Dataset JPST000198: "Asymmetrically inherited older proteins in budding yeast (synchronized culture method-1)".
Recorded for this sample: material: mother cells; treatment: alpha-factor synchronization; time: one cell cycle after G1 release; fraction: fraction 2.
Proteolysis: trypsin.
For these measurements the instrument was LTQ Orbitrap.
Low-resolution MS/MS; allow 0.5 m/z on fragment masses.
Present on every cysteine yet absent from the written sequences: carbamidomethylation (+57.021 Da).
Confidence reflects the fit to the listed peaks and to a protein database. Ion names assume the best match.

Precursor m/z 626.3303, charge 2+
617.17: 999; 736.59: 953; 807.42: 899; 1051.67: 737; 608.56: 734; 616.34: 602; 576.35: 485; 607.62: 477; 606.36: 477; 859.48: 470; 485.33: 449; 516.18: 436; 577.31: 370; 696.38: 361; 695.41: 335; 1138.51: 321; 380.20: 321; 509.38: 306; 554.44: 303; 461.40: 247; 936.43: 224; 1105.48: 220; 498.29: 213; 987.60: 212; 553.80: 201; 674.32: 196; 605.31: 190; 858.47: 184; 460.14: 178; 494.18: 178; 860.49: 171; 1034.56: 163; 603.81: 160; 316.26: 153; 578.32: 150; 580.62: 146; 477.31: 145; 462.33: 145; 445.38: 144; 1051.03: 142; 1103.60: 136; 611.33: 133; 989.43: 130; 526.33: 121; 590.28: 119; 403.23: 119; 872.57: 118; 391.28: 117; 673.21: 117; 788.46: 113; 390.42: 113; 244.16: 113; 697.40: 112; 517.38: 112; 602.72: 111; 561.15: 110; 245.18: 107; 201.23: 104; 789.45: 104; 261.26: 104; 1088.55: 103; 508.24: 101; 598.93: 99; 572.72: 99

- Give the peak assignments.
  380.20 = y3 | 509.38 = y4 | 516.18 = b5 | 526.33 = y9^2+ | 605.31 = y5-H2O | 611.33 = b6-H2O | 617.17 = p-H2O^2+ | 807.42 = y7 | 936.43 = y8 | 1051.67 = y9 | 1138.51 = y10

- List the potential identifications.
  ISDEAINENLK(+6.02), high, 99%

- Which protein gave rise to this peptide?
  Myosin-5 (MYO5, Q04439), residues 47 to 57.

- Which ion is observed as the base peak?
  Ion p-H2O^2+ is the peak at m/z 617.17: the whole peptide after loss of water.

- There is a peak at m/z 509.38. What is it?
  It is y4 at m/z 509.38: the last 4 residues (ENLK), charge 1+.